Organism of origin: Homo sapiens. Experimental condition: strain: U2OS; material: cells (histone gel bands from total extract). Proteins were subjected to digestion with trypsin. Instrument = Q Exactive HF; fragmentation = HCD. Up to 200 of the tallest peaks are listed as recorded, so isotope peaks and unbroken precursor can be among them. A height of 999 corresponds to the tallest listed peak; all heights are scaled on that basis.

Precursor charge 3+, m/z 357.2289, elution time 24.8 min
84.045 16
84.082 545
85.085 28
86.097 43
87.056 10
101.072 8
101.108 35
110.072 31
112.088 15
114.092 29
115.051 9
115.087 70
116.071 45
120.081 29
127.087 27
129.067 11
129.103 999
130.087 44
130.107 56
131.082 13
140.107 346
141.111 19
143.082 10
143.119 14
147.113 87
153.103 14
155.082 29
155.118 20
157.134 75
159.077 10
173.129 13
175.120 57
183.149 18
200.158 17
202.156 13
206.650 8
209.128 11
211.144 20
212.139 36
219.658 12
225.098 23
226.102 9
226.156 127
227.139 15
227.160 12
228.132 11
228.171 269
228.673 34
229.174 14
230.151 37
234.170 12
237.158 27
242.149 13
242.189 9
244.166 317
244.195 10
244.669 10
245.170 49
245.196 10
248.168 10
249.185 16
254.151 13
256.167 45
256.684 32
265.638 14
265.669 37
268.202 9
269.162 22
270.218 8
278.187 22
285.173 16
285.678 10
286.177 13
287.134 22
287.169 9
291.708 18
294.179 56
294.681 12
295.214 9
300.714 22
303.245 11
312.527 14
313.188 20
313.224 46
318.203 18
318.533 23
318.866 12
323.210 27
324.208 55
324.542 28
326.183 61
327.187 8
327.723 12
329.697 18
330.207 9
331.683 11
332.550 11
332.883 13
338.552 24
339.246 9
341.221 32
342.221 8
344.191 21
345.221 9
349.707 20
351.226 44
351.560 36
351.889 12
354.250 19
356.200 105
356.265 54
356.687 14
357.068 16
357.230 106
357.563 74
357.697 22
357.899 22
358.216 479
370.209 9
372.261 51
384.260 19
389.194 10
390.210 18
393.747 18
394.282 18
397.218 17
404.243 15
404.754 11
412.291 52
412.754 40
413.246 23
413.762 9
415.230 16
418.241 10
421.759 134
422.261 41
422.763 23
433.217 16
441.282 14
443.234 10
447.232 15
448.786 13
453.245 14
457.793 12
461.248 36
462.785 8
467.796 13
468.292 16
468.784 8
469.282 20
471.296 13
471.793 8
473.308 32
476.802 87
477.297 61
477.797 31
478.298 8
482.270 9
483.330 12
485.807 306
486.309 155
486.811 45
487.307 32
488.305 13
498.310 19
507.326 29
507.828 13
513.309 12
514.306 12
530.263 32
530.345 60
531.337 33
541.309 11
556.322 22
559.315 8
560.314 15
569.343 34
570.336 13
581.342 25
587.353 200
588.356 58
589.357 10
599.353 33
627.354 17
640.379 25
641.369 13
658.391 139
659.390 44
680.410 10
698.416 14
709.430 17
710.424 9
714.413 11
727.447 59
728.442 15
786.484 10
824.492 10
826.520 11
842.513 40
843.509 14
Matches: {"VKK[Propionyl]AGGTKPK": "90%"}
PTMs: propionylation on K3 | Elemental formula: C48H88N14O13 | Calculated monoisotopic mass: 1068.6655 Da | Explained intensity: 60% | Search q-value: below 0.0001 | Protein: Histone H1.2 (H1-2, P16403) | Protein's organism: Homo sapiens | Residues whose order the peaks leave open: none
Fragment annotation:
129.103 y(1)-18
84.082 imm. K-17
244.166 y(2)
485.807 y(9)(2+)
228.171 b(2)
587.353 y(6)
486.309 y(9)(2+) isotope
658.391 y(7)
421.759 y(8)(2+)
226.156 y(2)-18
357.230 p(3+)
147.113 y(1)
476.802 y(9)-18(2+)
357.563 p(3+) isotope
477.297 y(9)-17(2+)
588.356 y(6) isotope
130.107 y(1)-18 isotope
294.179 y(6)(2+)
324.208 y(9)(3+)
412.291 b(3)
372.261 y(3)
245.170 y(2) isotope
486.811 y(9)(2+) 2nd isotope
130.087 y(1)-17
659.390 y(7) isotope
351.226 p-18(3+)
422.261 y(8)(2+) isotope
412.754 y(8)-18(2+)
842.513 y(8)
265.669 y(5)(2+)
351.560 p-18(3+) isotope
101.108 imm. K
569.343 y(6)-18
473.308 y(4)
477.797 y(9)-17(2+) isotope
85.085 imm. K-17 isotope
324.542 y(9)(3+) isotope
237.158 y(4)(2+)
640.379 y(7)-18
422.763 y(8)(2+) 2nd isotope
413.246 y(8)-17(2+)
357.899 p(3+) 2nd isotope
287.134 int. AGGT
344.191 int. GGTK
211.144 b(2)-17
313.188 int. K[Propionyl]AG
354.250 y(3)-18
384.260 int. KK[Propionyl]A
394.282 b(3)-18
329.697 y(7)(2+)
285.173 y(6)-18(2+)
227.139 y(2)-17
229.174 b(2) isotope
441.282 int. KK[Propionyl]AG
843.509 y(8) isotope
698.416 b(7)
641.369 y(7)-17
513.309 y(5)-17
294.681 y(6)(2+) isotope
483.330 b(4)
227.160 y(2)-18 isotope
404.754 b(8)-18(2+)
826.520 b(8)
824.492 y(8)-18
589.357 y(6) 2nd isotope
680.410 b(7)-18
370.209 int. K[Propionyl]AGG
478.298 y(9)-17(2+) 2nd isotope
206.650 b(3)(2+)